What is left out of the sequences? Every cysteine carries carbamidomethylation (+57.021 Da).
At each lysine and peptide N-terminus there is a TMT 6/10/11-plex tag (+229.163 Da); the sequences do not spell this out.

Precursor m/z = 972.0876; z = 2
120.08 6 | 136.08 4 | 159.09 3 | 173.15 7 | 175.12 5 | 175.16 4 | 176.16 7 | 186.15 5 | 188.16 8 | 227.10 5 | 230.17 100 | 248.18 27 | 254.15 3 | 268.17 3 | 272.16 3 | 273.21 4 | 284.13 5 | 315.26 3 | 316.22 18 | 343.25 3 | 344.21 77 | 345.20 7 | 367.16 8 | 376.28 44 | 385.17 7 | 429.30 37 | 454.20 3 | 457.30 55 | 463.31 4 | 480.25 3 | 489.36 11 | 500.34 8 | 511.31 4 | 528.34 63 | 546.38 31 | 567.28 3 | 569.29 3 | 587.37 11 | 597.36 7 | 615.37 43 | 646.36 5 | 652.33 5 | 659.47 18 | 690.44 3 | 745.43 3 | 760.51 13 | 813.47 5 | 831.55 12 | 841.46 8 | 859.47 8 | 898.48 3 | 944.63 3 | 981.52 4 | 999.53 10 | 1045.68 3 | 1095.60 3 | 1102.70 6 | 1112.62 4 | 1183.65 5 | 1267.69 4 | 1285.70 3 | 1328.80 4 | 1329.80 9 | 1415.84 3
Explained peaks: int. PE 227.10, intact tag 230.17, int. LAS-H2O 254.15, int. LAS 272.16, int. PEG 284.13, a1 316.22, b1 344.21, y1 376.28, int. ASPE 385.17, a2 429.30, b2 457.30, y2 489.36, a3 500.34, b3-NH3 511.31, b3 528.34, y3 546.38, int. PEGTLA 569.29, a4 587.37, b4-H2O 597.36, b4 615.37, y4 659.47, y5 760.51, a6 813.47, y6 831.55, b6 841.46, b7 898.48, y7 944.63, b8-H2O 981.52, b8 999.53, y8 1045.68, b9-NH3 1095.60, y9 1102.70, b9 1112.62, b10 1183.65, y11 1328.80, y12 1415.84
Match: NLASPEGTLATLGLK
Posterior probability: 0.99
Modified residues: only the fixed ones
Elemental formula: C81[13C]8H153N19[15N]2O26
Calculated monoisotopic mass: 1942.1505 Da
Precursor mass error: +5.2 ppm
Precursor neutral mass: 1942.161 Da

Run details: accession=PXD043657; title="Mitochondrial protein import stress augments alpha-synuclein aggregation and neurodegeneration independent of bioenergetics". Biological source: Mus musculus. Sample conditions: material: spinal cord, Triton X-100 insoluble fraction; extract: 0.5% Triton X-100 insoluble fraction. Peptides were produced with trypsin as the protease. The peptides were measured on Orbitrap Fusion Lumos.